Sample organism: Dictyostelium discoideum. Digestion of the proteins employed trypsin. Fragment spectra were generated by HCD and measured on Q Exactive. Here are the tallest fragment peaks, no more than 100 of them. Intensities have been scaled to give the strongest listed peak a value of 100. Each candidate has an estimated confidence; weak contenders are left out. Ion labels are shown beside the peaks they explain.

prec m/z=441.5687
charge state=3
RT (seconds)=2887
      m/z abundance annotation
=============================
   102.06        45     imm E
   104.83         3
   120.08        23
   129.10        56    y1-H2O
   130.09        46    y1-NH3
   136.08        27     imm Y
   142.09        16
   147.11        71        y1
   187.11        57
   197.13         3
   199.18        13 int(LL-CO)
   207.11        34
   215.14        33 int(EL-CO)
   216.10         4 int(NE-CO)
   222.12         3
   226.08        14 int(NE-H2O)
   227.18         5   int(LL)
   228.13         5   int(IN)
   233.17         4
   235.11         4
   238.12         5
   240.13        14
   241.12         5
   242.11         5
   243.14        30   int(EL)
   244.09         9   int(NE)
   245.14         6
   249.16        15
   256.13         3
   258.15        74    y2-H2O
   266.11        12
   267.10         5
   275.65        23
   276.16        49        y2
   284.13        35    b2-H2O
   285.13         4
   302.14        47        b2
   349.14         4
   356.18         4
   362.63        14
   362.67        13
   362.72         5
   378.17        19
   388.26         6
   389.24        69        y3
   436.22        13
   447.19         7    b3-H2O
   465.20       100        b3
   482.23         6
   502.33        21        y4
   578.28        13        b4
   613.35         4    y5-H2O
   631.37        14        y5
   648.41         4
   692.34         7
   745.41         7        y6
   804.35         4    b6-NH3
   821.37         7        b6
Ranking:
  DK(cm)YINELLEK: 0.70